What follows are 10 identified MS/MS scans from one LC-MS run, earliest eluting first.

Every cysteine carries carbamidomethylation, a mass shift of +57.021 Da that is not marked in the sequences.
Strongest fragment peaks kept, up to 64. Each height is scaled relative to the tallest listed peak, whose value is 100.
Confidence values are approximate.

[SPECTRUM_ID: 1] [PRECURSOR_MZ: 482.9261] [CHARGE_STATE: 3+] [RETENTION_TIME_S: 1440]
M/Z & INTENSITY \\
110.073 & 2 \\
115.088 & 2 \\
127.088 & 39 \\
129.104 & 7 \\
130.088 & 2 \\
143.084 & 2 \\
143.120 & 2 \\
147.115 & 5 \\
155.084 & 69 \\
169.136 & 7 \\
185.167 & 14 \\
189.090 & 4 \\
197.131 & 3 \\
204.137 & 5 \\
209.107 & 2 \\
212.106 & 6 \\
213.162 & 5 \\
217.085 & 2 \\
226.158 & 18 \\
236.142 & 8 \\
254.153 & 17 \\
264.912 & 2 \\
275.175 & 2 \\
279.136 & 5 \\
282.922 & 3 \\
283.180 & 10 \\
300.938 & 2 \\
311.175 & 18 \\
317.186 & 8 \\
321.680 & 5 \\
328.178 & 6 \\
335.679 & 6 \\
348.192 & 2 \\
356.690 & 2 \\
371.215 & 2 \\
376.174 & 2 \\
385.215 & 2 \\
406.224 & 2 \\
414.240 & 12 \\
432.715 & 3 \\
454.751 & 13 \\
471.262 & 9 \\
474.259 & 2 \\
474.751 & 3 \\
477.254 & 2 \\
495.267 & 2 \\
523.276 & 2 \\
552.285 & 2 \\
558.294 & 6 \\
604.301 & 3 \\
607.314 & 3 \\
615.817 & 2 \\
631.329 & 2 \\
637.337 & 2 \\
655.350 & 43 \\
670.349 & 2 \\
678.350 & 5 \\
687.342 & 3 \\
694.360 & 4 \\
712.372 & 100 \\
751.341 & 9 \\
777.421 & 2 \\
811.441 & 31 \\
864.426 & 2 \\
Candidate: AHGPHGLVAGTTGSGK, good, 90%
Annotation:
y1+	147.115
y2+	204.137
y4+	348.192
y7+	607.314
y8+	678.350
y9+	777.421
b2+	209.107
b6++	279.136
b7+	670.349
b7++	335.679
b8++	385.215
y1-H2O+	129.104
y1-NH3+	130.088
parent-NH3+++	477.254
Imm-H	110.073

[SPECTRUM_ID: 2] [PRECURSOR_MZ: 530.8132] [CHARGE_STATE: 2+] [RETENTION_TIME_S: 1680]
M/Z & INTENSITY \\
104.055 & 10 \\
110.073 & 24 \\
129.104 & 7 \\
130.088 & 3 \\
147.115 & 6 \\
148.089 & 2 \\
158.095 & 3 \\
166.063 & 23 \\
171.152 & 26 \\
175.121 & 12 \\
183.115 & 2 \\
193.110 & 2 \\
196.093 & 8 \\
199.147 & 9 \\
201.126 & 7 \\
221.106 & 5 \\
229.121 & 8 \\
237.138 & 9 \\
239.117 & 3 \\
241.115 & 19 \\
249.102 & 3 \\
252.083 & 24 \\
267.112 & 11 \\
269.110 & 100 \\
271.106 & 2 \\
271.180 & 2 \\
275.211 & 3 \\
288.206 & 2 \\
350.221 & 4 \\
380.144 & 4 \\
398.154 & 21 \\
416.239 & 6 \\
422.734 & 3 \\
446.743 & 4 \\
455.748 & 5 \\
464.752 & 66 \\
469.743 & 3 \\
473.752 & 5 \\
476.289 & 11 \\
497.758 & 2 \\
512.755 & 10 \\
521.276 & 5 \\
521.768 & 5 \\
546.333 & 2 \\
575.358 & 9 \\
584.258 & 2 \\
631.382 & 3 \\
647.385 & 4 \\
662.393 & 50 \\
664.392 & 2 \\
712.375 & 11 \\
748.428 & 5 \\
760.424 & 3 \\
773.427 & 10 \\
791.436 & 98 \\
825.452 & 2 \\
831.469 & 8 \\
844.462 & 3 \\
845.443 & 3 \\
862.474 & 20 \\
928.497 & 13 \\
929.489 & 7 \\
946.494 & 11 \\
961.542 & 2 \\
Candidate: VVNTTNTIAK, good, 90%
Annotation:
y1+	147.115
y5+	546.333
y6+	647.385
y7+	748.428
y8+	862.474
y9+	961.542
b2+	199.147
y1-H2O+	129.104
y1-NH3+	130.088
y2-NH3+	201.126
y8-H2O+	844.462
y8-NH3+	845.443
y8-H2O++	422.734
b7-H2O+	712.375
b8-H2O+	825.452
a2+	171.152
Likely interfering peptide: MHESVSTIR (2+), giving y1+ 175.121, b2+ 269.110, y2+ 288.206, b3+ 398.154, y4+ 476.289, y5+ 575.358, b5+ 584.258, y6+ 662.393, y7+ 791.436, y8+ 928.497

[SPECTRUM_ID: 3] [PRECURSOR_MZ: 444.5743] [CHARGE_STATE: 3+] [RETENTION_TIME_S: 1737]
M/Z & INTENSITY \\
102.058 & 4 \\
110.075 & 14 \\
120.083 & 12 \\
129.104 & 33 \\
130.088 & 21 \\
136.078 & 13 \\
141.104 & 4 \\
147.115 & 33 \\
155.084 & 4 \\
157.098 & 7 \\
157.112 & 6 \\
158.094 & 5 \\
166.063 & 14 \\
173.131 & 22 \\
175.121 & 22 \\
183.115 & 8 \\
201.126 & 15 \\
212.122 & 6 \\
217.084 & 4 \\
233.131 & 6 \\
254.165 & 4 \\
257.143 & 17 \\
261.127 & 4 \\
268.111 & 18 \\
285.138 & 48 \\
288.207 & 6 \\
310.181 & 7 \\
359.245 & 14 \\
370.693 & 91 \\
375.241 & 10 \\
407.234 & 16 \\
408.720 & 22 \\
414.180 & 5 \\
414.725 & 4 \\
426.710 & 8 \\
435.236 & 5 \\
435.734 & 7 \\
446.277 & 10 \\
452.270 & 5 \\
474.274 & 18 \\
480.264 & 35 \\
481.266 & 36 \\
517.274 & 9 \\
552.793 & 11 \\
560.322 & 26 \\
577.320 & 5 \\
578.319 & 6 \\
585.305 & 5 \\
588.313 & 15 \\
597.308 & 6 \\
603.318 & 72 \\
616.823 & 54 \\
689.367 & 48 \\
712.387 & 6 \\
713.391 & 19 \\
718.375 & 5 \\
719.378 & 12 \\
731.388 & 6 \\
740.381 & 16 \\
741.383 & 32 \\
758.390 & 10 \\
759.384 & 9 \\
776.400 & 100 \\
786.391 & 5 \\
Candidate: VGAATETELRER, good, 90%
Annotation:
y1+	175.121
y8++	517.274
y9++	552.793
y10++	588.313
y11++	616.823
b2+	157.098
y1-H2O+	157.112
y1-NH3+	158.094
a2+	129.104
Likely interfering peptide: FHEDALR (2+), giving b2+ 285.138, y2+ 288.207, y3+ 359.245, b3+ 414.180, y4+ 474.274, y5+ 603.318, y6+ 740.381

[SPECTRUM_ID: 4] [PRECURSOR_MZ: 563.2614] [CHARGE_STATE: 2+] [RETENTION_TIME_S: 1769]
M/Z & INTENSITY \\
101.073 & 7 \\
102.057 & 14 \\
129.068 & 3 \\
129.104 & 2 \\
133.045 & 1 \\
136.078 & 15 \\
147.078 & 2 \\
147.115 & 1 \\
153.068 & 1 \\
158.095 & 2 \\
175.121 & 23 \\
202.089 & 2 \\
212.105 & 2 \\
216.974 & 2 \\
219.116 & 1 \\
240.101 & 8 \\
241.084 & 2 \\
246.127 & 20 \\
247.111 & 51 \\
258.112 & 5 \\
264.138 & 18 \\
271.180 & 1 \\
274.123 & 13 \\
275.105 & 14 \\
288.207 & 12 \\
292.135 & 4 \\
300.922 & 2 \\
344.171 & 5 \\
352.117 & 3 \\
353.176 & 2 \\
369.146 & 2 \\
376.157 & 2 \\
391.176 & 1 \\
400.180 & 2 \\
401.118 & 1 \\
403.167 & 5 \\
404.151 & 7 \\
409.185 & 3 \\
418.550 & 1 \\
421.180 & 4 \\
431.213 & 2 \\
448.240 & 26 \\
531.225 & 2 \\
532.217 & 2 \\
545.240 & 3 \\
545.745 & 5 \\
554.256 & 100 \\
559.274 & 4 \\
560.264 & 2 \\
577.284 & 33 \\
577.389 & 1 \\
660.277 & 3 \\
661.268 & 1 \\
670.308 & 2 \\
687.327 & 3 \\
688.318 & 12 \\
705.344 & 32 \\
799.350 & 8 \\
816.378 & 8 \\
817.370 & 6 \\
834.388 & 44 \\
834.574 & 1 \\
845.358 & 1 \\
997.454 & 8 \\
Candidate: QYEQECLR, firm, 99%
Annotation:
y1+	175.121
y2+	288.207
y3+	448.240
y4+	577.284
y5+	705.344
y5++	353.176
y6+	834.388
y7+	997.454
b2+	292.135
b3+	421.180
y1-NH3+	158.095
y2-NH3+	271.180
y3-NH3+	431.213
y4-H2O+	559.274
y5-H2O+	687.327
y5-NH3+	688.318
y5-H2O++	344.171
y6-H2O+	816.378
y6-NH3+	817.370
y6-NH3++	409.185
b2-H2O+	274.123
b2-NH3+	275.105
b3-H2O+	403.167
b3-NH3+	404.151
b4-H2O+	531.225
b5-H2O+	660.277
a1+	101.073
a2+	264.138
parent-H2O++	554.256
int EQ-H2O	240.101
int EQ	258.112
Imm-E	102.057
Imm-C(cam)	133.045
Imm-Y	136.078

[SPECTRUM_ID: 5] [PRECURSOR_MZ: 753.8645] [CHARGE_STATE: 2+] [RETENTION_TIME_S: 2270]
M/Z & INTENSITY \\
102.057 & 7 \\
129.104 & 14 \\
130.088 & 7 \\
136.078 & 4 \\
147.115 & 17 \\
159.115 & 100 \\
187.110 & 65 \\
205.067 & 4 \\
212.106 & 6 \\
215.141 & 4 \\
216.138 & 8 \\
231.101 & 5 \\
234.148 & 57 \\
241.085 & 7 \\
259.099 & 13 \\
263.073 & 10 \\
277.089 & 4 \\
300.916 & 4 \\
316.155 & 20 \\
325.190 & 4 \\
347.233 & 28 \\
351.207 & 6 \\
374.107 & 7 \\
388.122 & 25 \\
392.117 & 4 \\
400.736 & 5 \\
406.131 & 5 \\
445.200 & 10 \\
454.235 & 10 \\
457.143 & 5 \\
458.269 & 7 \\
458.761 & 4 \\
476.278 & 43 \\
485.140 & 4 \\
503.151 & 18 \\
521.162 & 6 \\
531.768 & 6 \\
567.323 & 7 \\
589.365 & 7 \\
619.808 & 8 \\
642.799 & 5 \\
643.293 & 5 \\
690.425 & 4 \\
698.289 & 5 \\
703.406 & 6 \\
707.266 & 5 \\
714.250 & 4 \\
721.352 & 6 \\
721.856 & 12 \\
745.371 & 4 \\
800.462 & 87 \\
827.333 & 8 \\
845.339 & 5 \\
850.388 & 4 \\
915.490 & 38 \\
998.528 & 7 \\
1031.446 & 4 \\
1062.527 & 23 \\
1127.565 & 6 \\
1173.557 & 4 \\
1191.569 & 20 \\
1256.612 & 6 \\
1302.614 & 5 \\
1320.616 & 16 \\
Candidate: SVEEM[Oxidation]DPNIEISK, firm, 99%
Annotation:
y1+	147.115
y2+	234.148
y3+	347.233
y4+	476.278
y5+	589.365
y6+	703.406
y7+	800.462
y7++	400.736
y8+	915.490
y9+	1062.527
y9++	531.768
y10+	1191.569
y11+	1320.616
b2+	187.110
b3+	316.155
b4+	445.200
b6+	707.266
b9+	1031.446
y1-H2O+	129.104
y1-NH3+	130.088
y2-H2O+	216.138
y4-H2O+	458.269
y9-CH4SO+	998.528
y10-H2O+	1173.557
y11-CH4SO+	1256.612
y11-H2O+	1302.614
a2+	159.115
int PN	212.106
int M[Oxidation]D	263.073
int EM[Oxidation]	277.089
int PNI	325.190
int EM[Oxidation]D-H2O	374.107
int EEM[Oxidation]-H2O	388.122
int EM[Oxidation]D	392.117
int EEM[Oxidation]	406.131
int PNIE	454.235
int EEM[Oxidation]D	521.162
int PNIEI	567.323
Imm-E	102.057

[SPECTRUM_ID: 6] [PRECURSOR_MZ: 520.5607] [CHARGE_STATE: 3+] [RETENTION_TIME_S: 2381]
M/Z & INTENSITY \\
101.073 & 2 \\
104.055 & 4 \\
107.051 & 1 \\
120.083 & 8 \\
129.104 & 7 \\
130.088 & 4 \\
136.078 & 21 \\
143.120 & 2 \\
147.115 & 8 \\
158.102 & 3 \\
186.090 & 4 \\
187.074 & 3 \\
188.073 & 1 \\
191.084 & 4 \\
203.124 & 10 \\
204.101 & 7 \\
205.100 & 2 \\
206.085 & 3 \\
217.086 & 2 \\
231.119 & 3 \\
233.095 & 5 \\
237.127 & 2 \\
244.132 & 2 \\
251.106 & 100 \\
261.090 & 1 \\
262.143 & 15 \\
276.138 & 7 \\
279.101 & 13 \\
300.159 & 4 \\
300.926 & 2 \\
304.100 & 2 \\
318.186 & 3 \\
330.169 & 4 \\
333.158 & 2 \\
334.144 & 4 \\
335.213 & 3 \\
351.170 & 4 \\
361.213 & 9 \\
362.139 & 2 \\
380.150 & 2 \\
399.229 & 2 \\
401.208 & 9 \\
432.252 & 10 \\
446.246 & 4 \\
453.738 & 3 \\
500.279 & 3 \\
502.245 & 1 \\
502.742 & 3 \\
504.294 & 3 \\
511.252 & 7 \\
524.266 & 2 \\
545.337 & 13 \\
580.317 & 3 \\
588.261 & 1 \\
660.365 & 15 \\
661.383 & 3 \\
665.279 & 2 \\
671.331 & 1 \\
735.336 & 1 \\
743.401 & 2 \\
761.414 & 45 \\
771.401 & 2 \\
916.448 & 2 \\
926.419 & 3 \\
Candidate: MVMGDYQFHEM[Oxidation]R, good, 90%
Annotation:
y4+	588.261
y5+	735.336
y10++	665.279
b2+	231.119
a2+	203.124
Imm-M	104.055
Imm-F	120.083
Imm-Y	136.078

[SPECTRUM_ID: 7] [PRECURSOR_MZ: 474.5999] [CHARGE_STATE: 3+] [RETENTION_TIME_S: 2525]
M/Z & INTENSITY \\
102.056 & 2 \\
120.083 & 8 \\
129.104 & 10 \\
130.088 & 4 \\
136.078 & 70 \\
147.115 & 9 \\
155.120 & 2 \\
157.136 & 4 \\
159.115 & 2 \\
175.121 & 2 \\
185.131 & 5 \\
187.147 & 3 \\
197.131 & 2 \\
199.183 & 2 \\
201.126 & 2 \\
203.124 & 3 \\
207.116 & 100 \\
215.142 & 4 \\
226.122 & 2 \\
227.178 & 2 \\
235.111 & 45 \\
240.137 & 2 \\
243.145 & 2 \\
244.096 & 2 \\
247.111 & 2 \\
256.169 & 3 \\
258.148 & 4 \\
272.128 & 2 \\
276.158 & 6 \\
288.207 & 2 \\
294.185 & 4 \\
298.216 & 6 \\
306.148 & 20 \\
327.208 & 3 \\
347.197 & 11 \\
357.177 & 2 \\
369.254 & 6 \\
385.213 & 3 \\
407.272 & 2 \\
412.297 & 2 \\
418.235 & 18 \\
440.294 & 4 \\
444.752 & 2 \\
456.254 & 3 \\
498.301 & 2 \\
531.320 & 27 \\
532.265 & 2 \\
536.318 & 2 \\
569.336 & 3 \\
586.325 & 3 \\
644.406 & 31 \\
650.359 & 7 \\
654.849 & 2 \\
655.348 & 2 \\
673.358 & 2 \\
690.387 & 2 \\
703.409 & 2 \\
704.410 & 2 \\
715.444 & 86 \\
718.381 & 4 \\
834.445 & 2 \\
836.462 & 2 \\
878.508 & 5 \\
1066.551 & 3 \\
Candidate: LNKTESVNELFK, good, 90%
Annotation:
y1+	147.115
y2+	294.185
y3+	407.272
y4+	536.318
y5+	650.359
y7+	836.462
y9+	1066.551
y11++	654.849
b5+	586.325
b6+	673.358
y1-H2O+	129.104
y1-NH3+	130.088
b6-H2O+	655.348
Imm-E	102.056
Imm-F	120.083
Likely interfering peptide: AYALLAAEK (2+), giving b2+ 235.111, y2+ 276.158, b3+ 306.148, y3+ 347.197, y4+ 418.235, y5+ 531.320, y6+ 644.406, y7+ 715.444, y8+ 878.508

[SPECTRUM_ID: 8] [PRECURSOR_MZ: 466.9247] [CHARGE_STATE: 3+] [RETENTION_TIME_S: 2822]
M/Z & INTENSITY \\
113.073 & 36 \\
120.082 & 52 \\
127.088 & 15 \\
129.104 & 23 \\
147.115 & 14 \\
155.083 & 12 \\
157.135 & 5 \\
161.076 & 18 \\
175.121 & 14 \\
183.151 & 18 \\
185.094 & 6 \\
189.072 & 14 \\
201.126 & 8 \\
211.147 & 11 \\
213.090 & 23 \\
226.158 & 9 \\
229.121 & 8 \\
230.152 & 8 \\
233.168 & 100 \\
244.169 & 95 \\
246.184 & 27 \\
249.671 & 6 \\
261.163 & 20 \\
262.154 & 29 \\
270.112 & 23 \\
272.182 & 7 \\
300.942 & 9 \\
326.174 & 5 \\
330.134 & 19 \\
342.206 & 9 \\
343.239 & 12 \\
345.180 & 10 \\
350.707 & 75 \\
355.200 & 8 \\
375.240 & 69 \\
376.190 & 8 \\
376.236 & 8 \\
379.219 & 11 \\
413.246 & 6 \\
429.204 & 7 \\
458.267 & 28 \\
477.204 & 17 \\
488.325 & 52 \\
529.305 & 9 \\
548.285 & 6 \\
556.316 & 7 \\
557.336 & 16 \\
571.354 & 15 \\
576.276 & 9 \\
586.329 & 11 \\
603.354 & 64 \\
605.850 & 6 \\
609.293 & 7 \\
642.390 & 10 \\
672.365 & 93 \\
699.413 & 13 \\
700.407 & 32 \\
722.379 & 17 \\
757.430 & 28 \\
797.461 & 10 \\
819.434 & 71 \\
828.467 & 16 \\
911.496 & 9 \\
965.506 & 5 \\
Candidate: GMVNTVSHLVDVK, good, 90%
Annotation:
y1+	147.115
y2+	246.184
y7+	797.461
y10++	556.316
y11++	605.850
b2+	189.072
y1-H2O+	129.104
a2+	161.076
Likely interfering peptide: TKDILAGPDILSR (3+), giving y1+ 175.121, b2+ 230.152, y2+ 262.154, b3+ 345.180, y3+ 375.240, b4+ 458.267, y4+ 488.325, b5+ 571.354, y5+ 603.354, b6+ 642.390, b7+ 699.413, y6+ 700.407, y7+ 757.430, y8+ 828.467, b9+ 911.496

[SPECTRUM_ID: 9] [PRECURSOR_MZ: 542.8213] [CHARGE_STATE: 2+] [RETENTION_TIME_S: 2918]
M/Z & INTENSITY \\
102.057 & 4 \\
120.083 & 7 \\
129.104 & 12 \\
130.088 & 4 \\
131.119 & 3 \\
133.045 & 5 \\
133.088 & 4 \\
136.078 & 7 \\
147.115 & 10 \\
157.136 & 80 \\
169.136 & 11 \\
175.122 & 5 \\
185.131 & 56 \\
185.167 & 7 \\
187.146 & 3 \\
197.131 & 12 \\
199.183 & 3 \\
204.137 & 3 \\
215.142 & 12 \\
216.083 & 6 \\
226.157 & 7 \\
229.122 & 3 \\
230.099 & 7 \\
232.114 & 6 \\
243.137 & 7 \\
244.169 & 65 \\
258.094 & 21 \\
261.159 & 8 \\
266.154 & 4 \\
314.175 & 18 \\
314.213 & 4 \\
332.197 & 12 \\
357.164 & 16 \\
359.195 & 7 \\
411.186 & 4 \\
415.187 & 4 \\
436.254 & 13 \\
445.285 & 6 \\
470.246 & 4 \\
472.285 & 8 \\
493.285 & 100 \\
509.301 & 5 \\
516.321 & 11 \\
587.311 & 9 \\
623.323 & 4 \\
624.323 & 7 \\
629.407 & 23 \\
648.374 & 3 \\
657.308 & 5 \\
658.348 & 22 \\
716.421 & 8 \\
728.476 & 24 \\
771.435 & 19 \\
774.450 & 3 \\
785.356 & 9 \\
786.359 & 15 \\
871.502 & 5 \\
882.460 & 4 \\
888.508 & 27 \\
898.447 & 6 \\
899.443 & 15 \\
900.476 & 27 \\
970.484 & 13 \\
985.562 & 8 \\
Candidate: VPCVLAIAGGK, firm, 99%
Annotation:
y1+	147.115
y2+	204.137
y3+	261.159
y4+	332.197
y5+	445.285
y6+	516.321
y7+	629.407
y8+	728.476
y9+	888.508
y10+	985.562
y10++	493.285
b2+	197.131
b3+	357.164
y1-H2O+	129.104
y1-NH3+	130.088
a2+	169.136
int PCVL	470.246
Imm-C(cam)	133.045

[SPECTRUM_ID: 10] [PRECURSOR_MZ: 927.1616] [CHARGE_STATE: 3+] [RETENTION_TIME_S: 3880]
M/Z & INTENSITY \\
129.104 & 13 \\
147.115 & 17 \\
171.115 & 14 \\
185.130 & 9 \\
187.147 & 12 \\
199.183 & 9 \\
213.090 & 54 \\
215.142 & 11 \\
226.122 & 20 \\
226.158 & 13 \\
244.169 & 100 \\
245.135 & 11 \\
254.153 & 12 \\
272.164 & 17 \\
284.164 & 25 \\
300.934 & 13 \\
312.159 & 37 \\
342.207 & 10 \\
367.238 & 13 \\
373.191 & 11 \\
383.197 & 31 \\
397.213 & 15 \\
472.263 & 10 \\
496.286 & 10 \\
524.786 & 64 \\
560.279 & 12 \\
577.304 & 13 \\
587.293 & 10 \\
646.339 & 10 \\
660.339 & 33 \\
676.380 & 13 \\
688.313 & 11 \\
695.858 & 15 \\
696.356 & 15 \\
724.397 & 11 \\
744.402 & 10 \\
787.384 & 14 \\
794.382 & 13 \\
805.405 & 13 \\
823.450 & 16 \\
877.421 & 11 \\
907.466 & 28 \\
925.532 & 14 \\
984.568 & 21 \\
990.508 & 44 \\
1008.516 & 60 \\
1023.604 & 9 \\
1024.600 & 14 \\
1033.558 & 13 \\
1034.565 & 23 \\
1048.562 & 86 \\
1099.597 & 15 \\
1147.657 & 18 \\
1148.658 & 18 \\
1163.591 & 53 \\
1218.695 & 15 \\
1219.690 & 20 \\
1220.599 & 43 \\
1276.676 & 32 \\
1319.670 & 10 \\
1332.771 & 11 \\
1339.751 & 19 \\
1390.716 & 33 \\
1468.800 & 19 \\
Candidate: YPLADYALTPDVAIIDPQFVM[Oxidation]SVPK, firm, 98%
Annotation:
y1+	147.115
y2+	244.169
y5+	577.304
y6+	676.380
y7+	823.450
y9+	1048.562
y9++	524.786
y10+	1163.591
y11+	1276.676
b5+	560.279
b7+	794.382
b8+	907.466
b9+	1008.516
b11+	1220.599
b12+	1319.670
b13+	1390.716
y1-H2O+	129.104
y2-H2O+	226.158
y9-CH4SO+	984.568
y10-CH4SO+	1099.597
b9-H2O+	990.508
int VA	171.115
int LA	185.130
int LT-CO	187.147
int PD	213.090
int LT	215.142
int PQ	226.122
int SVP	284.164
int PDV	312.159
int IID	342.207
int PQF	373.191
int PDVA	383.197
int PLAD	397.213
int PQFV	472.263
int PDVAI	496.286

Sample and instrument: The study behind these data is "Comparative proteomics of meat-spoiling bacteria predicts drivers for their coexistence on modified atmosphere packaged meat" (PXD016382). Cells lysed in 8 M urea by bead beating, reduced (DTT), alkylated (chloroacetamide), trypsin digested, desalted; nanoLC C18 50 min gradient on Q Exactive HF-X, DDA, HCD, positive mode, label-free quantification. Proteins were proteolysed with trypsin. Acquired on Q Exactive HF-X with HCD.